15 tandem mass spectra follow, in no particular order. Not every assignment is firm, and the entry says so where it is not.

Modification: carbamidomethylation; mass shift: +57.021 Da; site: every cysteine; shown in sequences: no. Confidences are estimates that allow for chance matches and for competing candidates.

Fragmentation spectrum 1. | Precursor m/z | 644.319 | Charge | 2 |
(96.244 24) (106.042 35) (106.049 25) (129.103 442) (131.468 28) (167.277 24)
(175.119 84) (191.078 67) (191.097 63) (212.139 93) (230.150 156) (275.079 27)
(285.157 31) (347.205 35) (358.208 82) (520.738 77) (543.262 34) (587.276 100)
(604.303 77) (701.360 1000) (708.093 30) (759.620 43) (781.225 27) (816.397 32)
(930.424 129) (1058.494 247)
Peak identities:
  175.119 y1+
  347.205 y3+
  604.303 y6+
  701.360 y7+
  816.397 y8+
  930.424 y9+
  1058.494 y10+
  230.150 b2+
  358.208 b3+
  587.276 b5+
  520.738 y10-H2O++
  212.139 b2-H2O+
Peptide call: TKQNDPGAETAR (confidence 0.99)
Share of listed intensity explained: 70%
Protein: Transketolase 2 (tktB, A0ABY3YVY9)
Residues: 2-13
Order not shown by the fragments: T1-K2, G7-E9, T10-A11

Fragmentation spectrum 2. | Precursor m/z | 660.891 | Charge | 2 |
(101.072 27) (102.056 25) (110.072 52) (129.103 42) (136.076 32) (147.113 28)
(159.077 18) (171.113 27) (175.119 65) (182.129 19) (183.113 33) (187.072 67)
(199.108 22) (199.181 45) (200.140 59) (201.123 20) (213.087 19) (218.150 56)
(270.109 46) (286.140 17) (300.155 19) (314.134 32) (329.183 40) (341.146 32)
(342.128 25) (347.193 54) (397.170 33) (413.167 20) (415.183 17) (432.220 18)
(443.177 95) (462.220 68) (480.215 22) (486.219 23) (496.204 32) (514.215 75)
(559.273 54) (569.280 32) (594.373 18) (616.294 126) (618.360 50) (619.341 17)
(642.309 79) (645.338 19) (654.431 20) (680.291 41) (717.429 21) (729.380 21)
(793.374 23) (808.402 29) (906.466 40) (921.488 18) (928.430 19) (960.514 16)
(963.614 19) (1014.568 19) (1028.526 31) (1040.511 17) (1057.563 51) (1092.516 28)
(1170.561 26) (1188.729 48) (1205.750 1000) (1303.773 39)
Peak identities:
  175.119 y1+
  654.431 y6+
  1205.750 y11+
  213.087 b2+
  341.146 b3+
  963.614 y9-NH3+
  1188.729 y11-NH3+
  101.072 imm(Q)
Peptide call: DPQGIRPLVLGR (confidence 0.90)
Share of listed intensity explained: 38%
Protein: Amidophosphoribosyltransferase (purF, A0ABY3Z4F9)
Residues: 206-217
Order not shown by the fragments: G4-R6, P7-G11

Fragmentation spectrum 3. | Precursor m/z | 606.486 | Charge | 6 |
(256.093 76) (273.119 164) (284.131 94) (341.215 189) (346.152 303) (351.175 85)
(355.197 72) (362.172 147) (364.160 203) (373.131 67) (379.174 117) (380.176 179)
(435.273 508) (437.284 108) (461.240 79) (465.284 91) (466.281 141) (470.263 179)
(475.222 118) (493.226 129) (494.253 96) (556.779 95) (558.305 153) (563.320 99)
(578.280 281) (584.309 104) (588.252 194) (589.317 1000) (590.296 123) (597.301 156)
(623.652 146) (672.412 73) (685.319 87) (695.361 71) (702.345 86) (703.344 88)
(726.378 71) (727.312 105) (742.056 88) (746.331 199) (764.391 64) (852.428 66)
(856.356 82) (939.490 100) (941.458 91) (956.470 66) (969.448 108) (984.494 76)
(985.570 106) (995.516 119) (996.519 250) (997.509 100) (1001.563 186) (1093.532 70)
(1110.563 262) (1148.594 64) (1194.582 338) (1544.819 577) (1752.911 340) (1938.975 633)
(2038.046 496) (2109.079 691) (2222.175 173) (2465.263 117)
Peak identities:
  995.516 y8+
  1544.819 y14+
  1752.911 y16+
  1938.975 y18+
  2038.046 y19+
  2109.079 y20+
  2222.175 y21+
  2465.263 y23+
  764.391 y14-NH3++
Peptide call: AVITLADGSVIEDQLAVADAHPAGARPFDRPAYAR (confidence 0.60); or something unlisted (confidence 0.40)

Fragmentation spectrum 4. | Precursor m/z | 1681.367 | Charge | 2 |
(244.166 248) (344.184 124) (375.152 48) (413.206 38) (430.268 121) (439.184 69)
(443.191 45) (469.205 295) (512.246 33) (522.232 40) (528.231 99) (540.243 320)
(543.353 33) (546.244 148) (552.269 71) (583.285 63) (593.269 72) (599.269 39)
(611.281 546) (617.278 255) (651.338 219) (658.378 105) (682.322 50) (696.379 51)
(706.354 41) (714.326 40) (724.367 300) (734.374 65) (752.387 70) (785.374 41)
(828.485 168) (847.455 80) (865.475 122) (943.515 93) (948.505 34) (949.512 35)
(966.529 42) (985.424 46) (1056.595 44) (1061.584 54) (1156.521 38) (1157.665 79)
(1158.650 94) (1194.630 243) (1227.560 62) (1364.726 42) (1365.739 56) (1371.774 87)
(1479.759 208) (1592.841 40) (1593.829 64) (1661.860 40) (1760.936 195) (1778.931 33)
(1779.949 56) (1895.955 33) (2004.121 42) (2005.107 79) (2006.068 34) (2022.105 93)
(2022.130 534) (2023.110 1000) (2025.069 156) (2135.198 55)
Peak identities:
  244.166 y2+
  430.268 y4+
  543.353 y5+
  658.378 y6+
  828.485 y8+
  943.515 y9+
  1056.595 y10+
  1371.774 y13+
  2022.105 y19+
  2135.198 y20+
  344.184 b3+
  546.244 b5+
  617.278 b6+
  714.326 b7+
  785.374 b8+
  1156.521 b13+
  1227.560 b14+
  2004.121 y19-H2O+
  2005.107 y19-NH3+
  1364.726 y28-NH3++
  413.206 b4-H2O+
  528.231 b5-H2O+
  599.269 b6-H2O+
  375.152 TSDA internal
  439.184 PPED internal
  469.205 PAGGGE internal
  552.269 PPEDL internal
  651.338 PPEDLV internal
Peptide call: [+42.0106]-TVTSDAPAGGGEAAIPPEDLVTLTIDGIDISVPK (confidence 0.90)
Share of listed intensity explained: 36%
Protein: NADH-quinone oxidoreductase (nqo5, A0ABY3Z3B9)
Residues: 2-35
Order not shown by the fragments: T1-T3, S4-D5, G9-A13, P16-V21, T22-T24, G27-I28, S31-V32, P33-K34

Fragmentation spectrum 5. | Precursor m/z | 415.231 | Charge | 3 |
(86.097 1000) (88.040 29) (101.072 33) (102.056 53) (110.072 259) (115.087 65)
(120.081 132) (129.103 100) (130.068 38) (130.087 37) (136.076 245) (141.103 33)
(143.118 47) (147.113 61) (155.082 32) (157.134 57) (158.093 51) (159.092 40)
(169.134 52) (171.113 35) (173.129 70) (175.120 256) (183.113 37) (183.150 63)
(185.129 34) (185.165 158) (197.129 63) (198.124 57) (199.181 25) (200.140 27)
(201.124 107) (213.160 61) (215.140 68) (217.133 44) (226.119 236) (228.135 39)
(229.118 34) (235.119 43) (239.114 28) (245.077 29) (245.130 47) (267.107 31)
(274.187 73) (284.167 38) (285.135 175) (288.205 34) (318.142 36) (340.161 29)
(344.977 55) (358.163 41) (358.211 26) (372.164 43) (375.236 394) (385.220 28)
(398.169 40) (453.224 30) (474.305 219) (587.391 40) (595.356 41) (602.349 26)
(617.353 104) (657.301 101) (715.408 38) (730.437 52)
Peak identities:
  175.120 y1+
  288.205 y2+
  375.236 y3+
  474.305 y4+
  587.391 y5+
  285.135 b2+
  372.164 b3+
  657.301 b6+
  158.093 y1-NH3+
  358.211 y3-NH3+
  453.224 b4-H2O+
  143.118 VA-CO internal
  171.113 VA internal
  173.129 SL-CO internal
  183.113 SL-H2O internal
  185.165 LV-CO internal
  201.124 SL internal
  213.160 LV internal
  229.118 DL internal
  86.097 imm(L/I)
  88.040 imm(D)
  110.072 imm(H)
  120.081 imm(F)
Peptide call: FHSVADLVSLR (confidence 0.99)
Share of listed intensity explained: 59%
Protein: Pentalenic acid synthase (SRIMR7_01710, A0ABY3YSC3)
Residues: 301-311
Order not shown by the fragments: F1-H2, V4-D6

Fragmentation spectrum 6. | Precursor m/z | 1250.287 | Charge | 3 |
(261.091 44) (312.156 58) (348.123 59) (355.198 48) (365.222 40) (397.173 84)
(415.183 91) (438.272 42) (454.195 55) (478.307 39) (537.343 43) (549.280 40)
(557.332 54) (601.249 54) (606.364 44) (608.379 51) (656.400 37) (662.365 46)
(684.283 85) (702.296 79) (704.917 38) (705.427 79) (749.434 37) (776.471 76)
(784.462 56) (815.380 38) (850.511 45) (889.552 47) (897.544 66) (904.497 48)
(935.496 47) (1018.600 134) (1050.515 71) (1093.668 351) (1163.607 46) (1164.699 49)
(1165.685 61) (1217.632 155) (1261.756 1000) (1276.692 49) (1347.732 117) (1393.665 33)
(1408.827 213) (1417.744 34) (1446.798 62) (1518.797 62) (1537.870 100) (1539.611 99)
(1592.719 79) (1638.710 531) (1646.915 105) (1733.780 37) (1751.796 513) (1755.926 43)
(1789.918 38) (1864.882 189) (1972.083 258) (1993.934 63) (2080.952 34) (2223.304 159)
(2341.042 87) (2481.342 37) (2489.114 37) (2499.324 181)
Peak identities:
  557.332 y5+
  656.400 y6+
  784.462 y7+
  897.544 y8+
  1093.668 y10+
  1164.699 y11+
  1261.756 y12+
  1408.827 y13+
  704.917 y13++
  1537.870 y14+
  1755.926 y16+
  415.183 b4+
  601.249 b6+
  702.296 b7+
  815.380 b8+
  1638.710 b15+
  1751.796 b16+
  1864.882 b17+
  1993.934 b18+
  2080.952 b19+
  2341.042 b21+
  355.198 y3-H2O+
  397.173 b4-H2O+
  454.195 b5-H2O+
  684.283 b7-H2O+
  1733.780 b16-H2O+
  261.091 ME internal
  348.123 ESM internal
  365.222 PAPV internal
  438.272 PVIQ internal
  478.307 PAPVI internal
  537.343 PVIQV internal
  549.280 PSHQV internal
  606.364 PAPVIQ internal
  608.379 PVIQVA internal
  662.365 PSHQVI internal
Peptide call: [-17.0265]-QTTTGETLCDPSHQVILESMEFPAPVIQVAIEPK (confidence 0.99)
Share of listed intensity explained: 66%
Protein: Elongation factor G (fusA1, A0ABY3Z3I9)
Residues: 395-428
Order not shown by the fragments: Q1-T4, G5-E6, C9-V15, P25-V26, A30-K34

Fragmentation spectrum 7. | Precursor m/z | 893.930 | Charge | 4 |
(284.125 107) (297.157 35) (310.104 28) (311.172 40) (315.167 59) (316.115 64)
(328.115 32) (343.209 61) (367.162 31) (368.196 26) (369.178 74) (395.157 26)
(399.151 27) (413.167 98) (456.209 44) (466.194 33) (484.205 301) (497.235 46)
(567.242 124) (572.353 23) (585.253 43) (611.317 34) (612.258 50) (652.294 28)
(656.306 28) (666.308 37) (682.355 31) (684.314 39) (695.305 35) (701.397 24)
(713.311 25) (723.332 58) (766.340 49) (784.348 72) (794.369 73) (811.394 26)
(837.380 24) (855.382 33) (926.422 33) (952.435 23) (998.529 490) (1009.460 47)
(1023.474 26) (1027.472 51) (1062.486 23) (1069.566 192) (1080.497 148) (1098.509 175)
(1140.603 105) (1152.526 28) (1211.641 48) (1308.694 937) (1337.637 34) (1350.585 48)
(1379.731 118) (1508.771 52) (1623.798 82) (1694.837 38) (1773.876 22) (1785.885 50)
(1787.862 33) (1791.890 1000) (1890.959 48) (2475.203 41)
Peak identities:
  343.209 y3+
  572.353 y5+
  701.397 y6+
  998.529 y9+
  1069.566 y10+
  1140.603 y11+
  1211.641 y12+
  1308.694 y13+
  1379.731 y14+
  1508.771 y15+
  1623.798 y16+
  1694.837 y17+
  1791.890 y18+
  1890.959 y19+
  2475.203 y25+
  315.167 b4+
  611.317 b7+
  682.355 b8+
  811.394 b9+
  926.422 b10+
  1027.472 b11+
  1098.509 b12+
  1337.637 b15+
  1773.876 y18-H2O+
  297.157 b4-H2O+
  794.369 b9-NH3+
  1009.460 b11-H2O+
  1080.497 b12-H2O+
  284.125 PAD internal
  311.172 AAAP internal
  316.115 AED internal
  368.196 AAPQ internal
  369.178 PAAE internal
  413.167 PADE internal
  484.205 PAAED internal
  497.235 PQAAE internal
  585.253 PAAEDT internal
Peptide call: TAAAPQAAEDTAPAAEDTVPADEAPAAAPAEETKPAR (confidence 0.99)
Share of listed intensity explained: 82%
Protein: Ribonuclease E (rne, A0ABY3Z6B9)
Residues: 157-193
Order not shown by the fragments: T1-A4, P5-A7, P13-A15, E16-T18, P29-E31, T33-K34, P35-R37

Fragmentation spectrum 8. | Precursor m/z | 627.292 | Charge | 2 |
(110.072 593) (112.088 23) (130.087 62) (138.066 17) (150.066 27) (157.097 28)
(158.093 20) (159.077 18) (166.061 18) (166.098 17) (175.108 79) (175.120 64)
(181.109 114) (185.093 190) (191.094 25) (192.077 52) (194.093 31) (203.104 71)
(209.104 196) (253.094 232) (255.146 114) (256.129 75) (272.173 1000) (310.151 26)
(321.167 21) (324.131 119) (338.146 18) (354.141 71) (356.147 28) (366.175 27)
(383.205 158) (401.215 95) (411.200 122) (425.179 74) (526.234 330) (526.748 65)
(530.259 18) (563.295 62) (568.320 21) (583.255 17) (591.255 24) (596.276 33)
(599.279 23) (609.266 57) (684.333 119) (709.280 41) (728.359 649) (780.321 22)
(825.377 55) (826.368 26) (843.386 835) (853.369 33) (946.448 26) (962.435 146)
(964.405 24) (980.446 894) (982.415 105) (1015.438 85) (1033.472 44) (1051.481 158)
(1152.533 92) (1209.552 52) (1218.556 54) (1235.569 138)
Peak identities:
  175.120 y1+
  272.173 y2+
  401.215 y3+
  530.259 y4+
  728.359 y6+
  843.386 y7+
  980.446 y8+
  1051.481 y9+
  1152.533 y10+
  203.104 b2+
  411.200 b4+
  853.369 b8+
  982.415 b9+
  158.093 y1-NH3+
  255.146 y2-NH3+
  383.205 y3-H2O+
  825.377 y7-H2O+
  826.368 y7-NH3+
  962.435 y8-H2O+
  1033.472 y9-H2O+
  185.093 b2-H2O+
  256.129 b3-H2O+
  609.266 b6-H2O+
  964.405 b9-H2O+
  175.108 a2+
  181.109 AH-CO internal
  209.104 AH internal
  253.094 HD internal
  310.151 TAH internal
  324.131 AHD internal
  354.141 HDT internal
  356.147 PEE internal
  425.179 TAHD internal
  110.072 imm(H)
  112.088 imm(R-NH3)
Peptide call: TTAHDTPEEPR (confidence 0.99)
Share of listed intensity explained: 82%
Protein: NADH dehydrogenase (ndh, A0ABY3YU93)
Residues: 450-460
Order not shown by the fragments: T6-P7

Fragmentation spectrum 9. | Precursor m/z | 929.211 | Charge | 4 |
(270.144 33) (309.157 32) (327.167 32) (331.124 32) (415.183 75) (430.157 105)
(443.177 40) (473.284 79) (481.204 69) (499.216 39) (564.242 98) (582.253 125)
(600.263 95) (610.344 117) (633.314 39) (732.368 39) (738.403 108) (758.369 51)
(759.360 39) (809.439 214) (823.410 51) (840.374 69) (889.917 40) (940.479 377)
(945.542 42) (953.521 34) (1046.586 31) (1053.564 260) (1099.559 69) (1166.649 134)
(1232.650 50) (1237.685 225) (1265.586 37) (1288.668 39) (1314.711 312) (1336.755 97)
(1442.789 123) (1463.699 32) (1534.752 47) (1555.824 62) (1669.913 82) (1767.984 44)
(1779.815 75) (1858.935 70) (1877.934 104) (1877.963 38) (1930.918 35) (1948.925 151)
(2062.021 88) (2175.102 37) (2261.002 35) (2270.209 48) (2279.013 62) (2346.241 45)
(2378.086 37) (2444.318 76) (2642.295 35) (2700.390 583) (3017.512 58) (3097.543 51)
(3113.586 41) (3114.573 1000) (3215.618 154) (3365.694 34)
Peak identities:
  473.284 y4+
  610.344 y5+
  738.403 y6+
  809.439 y7+
  940.479 y8+
  1053.564 y9+
  1166.649 y10+
  1237.685 y11+
  1336.755 y12+
  2346.241 y21+
  2700.390 y25+
  3017.512 y28+
  3114.573 y29+
  3215.618 y30+
  331.124 b4+
  499.216 b6+
  600.263 b7+
  2279.013 b23+
  2378.086 b24+
  3097.543 y29-NH3+
  3365.694 y32-H2O+
  481.204 b6-H2O+
  582.253 b7-H2O+
  2261.002 b23-H2O+
  1265.586 b26-H2O++
  270.144 PAT internal
  327.167 GPAT internal
  415.183 PTTD internal
  443.177 PETD internal
Peptide call: TGDGPATPTTDPAADRNPTPETDVVALLMAQHGQIR (confidence 0.90)
Share of listed intensity explained: 65%
Protein: Hemerythrin HHE cation binding domain protein (SRIMR7_27820, A0ABY3ZBY9)
Residues: 7-42
Order not shown by the fragments: T1-G4, P5-A6, T9-D11, P12-D15, R16-D23, G33-R36

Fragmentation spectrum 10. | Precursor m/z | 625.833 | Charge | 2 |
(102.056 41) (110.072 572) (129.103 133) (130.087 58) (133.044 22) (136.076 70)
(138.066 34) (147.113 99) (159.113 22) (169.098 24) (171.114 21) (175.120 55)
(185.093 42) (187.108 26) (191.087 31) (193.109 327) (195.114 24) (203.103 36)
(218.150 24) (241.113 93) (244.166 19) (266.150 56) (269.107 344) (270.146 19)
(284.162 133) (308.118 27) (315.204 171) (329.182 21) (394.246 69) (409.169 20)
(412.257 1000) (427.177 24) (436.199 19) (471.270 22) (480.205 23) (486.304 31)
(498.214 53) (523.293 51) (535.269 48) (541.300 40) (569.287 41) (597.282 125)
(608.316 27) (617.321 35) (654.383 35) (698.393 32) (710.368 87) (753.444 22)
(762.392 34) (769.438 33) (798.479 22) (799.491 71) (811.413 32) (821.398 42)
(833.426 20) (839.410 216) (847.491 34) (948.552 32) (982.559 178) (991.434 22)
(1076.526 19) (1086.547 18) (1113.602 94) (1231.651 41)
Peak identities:
  147.113 y1+
  218.150 y2+
  315.204 y3+
  412.257 y4+
  541.300 y5+
  654.383 y6+
  982.559 y10+
  1113.602 y11+
  269.107 b2+
  427.177 b4+
  498.214 b5+
  597.282 b6+
  710.368 b7+
  839.410 b8+
  129.103 y1-H2O+
  130.087 y1-NH3+
  394.246 y4-H2O+
  523.293 y5-H2O+
  308.118 b3-H2O+
  409.169 b4-H2O+
  480.205 b5-H2O+
  821.398 b8-H2O+
  1086.547 b11-H2O+
  241.113 a2+
  569.287 a6+
  811.413 a8+
  617.321 prec-NH3++
  169.098 PA internal
  171.114 AV internal
  195.114 PP internal
  266.150 PPA internal
  329.182 GTAV internal
  102.056 imm(E)
  110.072 imm(H)
Peptide call: HMGTAVLEPPAK (confidence 0.99)
Share of listed intensity explained: 74%
Protein: Phosphoenolpyruvate-protein phosphotransferase (ptsI, A0ABY3ZB37)
Residues: 21-32
Order not shown by the fragments: G3-T4

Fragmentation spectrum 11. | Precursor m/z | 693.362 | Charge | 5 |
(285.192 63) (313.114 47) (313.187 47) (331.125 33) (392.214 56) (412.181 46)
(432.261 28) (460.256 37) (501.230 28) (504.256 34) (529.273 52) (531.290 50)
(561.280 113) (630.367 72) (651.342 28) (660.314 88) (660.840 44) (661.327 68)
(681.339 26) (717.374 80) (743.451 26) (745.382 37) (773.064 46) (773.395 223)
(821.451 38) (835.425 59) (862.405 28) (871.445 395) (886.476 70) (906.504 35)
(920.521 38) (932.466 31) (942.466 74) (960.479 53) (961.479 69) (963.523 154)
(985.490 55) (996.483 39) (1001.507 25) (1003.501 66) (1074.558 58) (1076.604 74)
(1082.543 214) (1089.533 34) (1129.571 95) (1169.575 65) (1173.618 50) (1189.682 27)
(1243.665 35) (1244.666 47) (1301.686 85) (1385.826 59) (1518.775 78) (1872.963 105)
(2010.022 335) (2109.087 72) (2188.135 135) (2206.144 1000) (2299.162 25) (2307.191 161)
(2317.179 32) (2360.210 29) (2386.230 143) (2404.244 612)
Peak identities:
  392.214 y4+
  529.273 y5+
  660.314 y6+
  773.395 y7+
  886.476 y8+
  1001.507 y9+
  1129.571 y11+
  1518.775 y14+
  1872.963 y17+
  2010.022 y18+
  2109.087 y19+
  2206.144 y20+
  2307.191 y21+
  2404.244 y22+
  313.187 b4+
  460.256 b5+
  531.290 b6+
  630.367 b7+
  745.382 b8+
  960.479 b10+
  2188.135 y20-H2O+
  2386.230 y22-H2O+
  942.466 b10-H2O+
  2317.179 b22-NH3+
  285.192 a4+
  432.261 a5+
  313.114 DNT-H2O internal
  331.125 DNT internal
Peptide call: AGALFAVDNTVPTPVHTRPFELGADLIMHSGTK (confidence 0.99)
Share of listed intensity explained: 62%
Protein: Cystathionine gamma-synthase (metB3, A0ABY3ZDI7)
Residues: 179-211
Order not shown by the fragments: A1-L4, N9-T10, T17-P19, F20-L22, G23-A24, S30-K33

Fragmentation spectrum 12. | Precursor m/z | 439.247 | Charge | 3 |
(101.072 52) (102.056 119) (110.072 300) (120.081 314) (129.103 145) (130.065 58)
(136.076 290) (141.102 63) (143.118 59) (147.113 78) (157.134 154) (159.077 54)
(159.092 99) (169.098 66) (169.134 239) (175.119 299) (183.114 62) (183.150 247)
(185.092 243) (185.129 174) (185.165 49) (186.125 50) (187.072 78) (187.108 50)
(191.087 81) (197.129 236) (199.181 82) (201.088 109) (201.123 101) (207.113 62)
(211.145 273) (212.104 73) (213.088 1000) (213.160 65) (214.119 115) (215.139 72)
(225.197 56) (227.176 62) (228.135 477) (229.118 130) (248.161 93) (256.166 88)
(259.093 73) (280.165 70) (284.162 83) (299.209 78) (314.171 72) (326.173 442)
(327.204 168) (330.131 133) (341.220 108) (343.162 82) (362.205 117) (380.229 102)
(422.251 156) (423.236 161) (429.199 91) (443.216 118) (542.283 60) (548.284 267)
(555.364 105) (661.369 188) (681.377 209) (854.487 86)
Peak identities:
  147.113 y1+
  248.161 y2+
  362.205 y3+
  548.284 y4+
  661.369 y5+
  185.129 b2+
  314.171 b3+
  443.216 b4+
  542.283 b5+
  129.103 y1-H2O+
  157.134 a2+
  102.056 imm(E)
  159.092 imm(W)
Peptide call: IAEEVIIWNTK (confidence 0.90)
Share of listed intensity explained: 18%
Protein: Argininosuccinate lyase (argH, A0ABY3ZA43)
Residues: 260-270
Order not shown by the fragments: I1-A2

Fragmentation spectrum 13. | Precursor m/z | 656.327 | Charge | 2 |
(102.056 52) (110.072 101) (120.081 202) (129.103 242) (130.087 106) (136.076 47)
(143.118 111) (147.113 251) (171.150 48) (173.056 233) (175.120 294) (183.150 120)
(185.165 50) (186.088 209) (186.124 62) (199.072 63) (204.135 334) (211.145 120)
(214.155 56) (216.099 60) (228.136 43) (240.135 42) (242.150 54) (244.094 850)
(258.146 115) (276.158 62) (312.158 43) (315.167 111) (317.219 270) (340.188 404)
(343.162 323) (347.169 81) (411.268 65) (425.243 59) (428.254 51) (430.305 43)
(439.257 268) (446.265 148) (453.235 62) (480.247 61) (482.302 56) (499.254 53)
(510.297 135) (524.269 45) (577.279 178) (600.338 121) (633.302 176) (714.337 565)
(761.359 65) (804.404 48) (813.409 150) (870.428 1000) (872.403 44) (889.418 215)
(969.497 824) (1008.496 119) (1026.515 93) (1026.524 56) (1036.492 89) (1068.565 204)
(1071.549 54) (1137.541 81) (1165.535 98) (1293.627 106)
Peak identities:
  175.120 y1+
  347.169 y3+
  577.279 y5+
  714.337 y6+
  813.409 y7+
  870.428 y8+
  969.497 y9+
  1068.565 y10+
  173.056 b2+
  244.094 b3+
  343.162 b4+
  499.254 b6+
  1137.541 b12+
  216.099 a3+
  315.167 a4+
  228.136 GAV internal
  110.072 imm(H)
Peptide call: DGAVVGVHMVGDR (confidence 0.99)
Share of listed intensity explained: 49%
Protein: Dihydrolipoyl dehydrogenase (pdhD, A0ABY3Z8M6)
Residues: 399-411
Order not shown by the fragments: D1-G2, M9-V10, G11-D12

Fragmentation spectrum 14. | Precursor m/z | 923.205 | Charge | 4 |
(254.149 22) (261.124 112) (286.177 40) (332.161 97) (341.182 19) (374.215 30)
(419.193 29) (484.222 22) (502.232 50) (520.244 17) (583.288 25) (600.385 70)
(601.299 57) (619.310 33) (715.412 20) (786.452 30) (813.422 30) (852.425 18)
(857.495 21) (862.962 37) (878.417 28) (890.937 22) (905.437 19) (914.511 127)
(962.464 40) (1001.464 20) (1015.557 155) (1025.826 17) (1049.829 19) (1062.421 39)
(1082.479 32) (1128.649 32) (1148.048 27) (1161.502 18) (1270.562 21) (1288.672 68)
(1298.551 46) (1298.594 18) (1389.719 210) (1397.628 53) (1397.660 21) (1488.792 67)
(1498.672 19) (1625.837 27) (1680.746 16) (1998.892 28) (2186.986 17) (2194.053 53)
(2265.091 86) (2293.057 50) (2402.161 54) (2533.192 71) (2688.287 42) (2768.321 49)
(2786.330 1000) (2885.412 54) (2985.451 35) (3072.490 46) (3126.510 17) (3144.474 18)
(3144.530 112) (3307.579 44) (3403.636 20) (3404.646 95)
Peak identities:
  374.215 y4+
  600.385 y6+
  715.412 y7+
  786.452 y8+
  857.495 y9+
  914.511 y10+
  1015.557 y11+
  1128.649 y12+
  1389.719 y14+
  1488.792 y15+
  1625.837 y16+
  813.422 y16++
  862.962 y17++
  2194.053 y21+
  2265.091 y22+
  2533.192 y24+
  2786.330 y27+
  2885.412 y28+
  962.464 y28+++
  3144.530 y31+
  3307.579 y32+
  3404.646 y33+
  286.177 b3+
  1288.672 b13+
  2402.161 b23+
  2768.321 y27-H2O+
  3126.510 y31-H2O+
  254.149 VPG internal
  261.124 PY internal
  332.161 PYA internal
  419.193 PYAS internal
  520.244 PYAST internal
  619.310 PYASTV internal
Peptide call: TALPYASTVPGVMHACGHDVHVTCLTGAADLLAAGR (confidence 0.99)
Share of listed intensity explained: 77%
Protein: Hydrolase YxeP (yxeP3, A0ABY3Z4G2)
Residues: 91-126
Order not shown by the fragments: T1-L3, A6-T8, P10-V12, C16-D19, A33-R36

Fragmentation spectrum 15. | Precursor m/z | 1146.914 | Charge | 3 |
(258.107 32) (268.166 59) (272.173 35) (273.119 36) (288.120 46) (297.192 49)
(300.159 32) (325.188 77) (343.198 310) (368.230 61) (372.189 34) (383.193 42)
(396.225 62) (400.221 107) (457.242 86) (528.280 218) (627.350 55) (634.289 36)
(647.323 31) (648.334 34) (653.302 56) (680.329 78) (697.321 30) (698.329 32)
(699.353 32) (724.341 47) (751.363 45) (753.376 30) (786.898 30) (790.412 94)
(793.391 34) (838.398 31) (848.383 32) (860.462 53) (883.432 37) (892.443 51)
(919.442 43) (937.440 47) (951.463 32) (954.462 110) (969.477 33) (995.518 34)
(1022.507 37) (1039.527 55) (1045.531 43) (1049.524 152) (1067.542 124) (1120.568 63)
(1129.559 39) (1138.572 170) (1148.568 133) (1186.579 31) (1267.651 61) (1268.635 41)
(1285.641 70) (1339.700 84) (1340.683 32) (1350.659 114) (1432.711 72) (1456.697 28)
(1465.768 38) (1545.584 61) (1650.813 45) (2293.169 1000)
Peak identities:
  343.198 y3+
  400.221 y4+
  457.242 y5+
  528.280 y6+
  627.350 y7+
  790.412 y8+
  698.329 b7+
  883.432 b9+
  954.462 b10+
  1067.542 b11+
  1138.572 b12+
  1285.641 b13+
  1432.711 b14+
  325.188 y3-H2O+
  383.193 y4-NH3+
  680.329 b7-H2O+
  751.363 b8-H2O+
  937.440 b10-NH3+
  1049.524 b11-H2O+
  1120.568 b12-H2O+
  1267.651 b13-H2O+
  1268.635 b13-NH3+
  268.166 GPL internal
  273.119 SGQ internal
  288.120 TGE internal
  300.159 DIA internal
  372.189 VSGQ internal
Peptide call: VGTPDDIANAIAFFTGEAAGFVSGQVLYVAGGPLN (confidence 0.90)
Share of listed intensity explained: 46%
Protein: Short-chain reductase protein NovJ (novJ, A0ABY3ZBP2)
Residues: 219-253
Order not shown by the fragments: V1-I7, A8-N9, T15-L27, P33-N35

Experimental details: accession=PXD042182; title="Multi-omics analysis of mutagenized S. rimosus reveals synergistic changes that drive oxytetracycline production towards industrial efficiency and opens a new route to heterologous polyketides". Sample source (organism): Streptomyces rimosus subsp. rimosus. Digest: trypsin. The experiment used Q Exactive HF as its mass spectrometer. Fragment peaks have been charge-reduced to 1+ wherever their charge could be determined.